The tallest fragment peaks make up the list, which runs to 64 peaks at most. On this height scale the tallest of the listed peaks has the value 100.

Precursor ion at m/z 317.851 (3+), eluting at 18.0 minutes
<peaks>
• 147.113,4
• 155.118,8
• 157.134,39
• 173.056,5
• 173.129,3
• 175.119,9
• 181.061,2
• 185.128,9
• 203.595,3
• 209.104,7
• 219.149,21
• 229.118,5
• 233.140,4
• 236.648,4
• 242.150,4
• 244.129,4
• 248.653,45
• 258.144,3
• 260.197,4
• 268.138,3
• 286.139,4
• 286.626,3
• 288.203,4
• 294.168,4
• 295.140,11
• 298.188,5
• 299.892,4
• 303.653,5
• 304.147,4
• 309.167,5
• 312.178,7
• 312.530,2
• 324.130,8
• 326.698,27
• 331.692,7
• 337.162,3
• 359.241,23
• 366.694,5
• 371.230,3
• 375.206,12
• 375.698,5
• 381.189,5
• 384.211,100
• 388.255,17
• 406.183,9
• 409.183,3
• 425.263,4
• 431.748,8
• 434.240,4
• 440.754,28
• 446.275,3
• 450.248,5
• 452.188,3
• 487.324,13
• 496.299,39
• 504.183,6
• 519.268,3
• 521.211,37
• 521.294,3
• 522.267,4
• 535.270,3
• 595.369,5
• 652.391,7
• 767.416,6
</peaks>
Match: ALDGVHAIR [0.99]
Modifications: none
Elemental formula: C41H70N14O12
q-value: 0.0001
Taxon: Toxoplasma gondii
Precursor neutral mass: 950.531 Da
Fragment assignments:
  175.119 y1+
  288.203 y2+
  359.241 y3+
  496.299 y4+
  248.653 y4++
  595.369 y5+
  298.188 y5++
  652.391 y6+
  326.698 y6++
  767.416 y7+
  384.211 y7++
  440.754 y8++
  185.128 b2+
  375.206 y7-H2O++
  375.698 y7-NH3++
  431.748 y8-H2O++
  157.134 a2+
  312.178 precursor-NH3+++
  173.056 int. DG
  209.104 int. HA
  229.118 int. LD
  286.139 int. LDG
  409.183 int. DGVH

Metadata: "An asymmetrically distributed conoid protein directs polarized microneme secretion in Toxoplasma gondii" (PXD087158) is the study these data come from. Species of origin: Toxoplasma gondii ME49. Conditions of this sample: extract: streptavidin enrichment of biotinylated proteins, in-gel tryptic digest. The sample was digested using trypsin.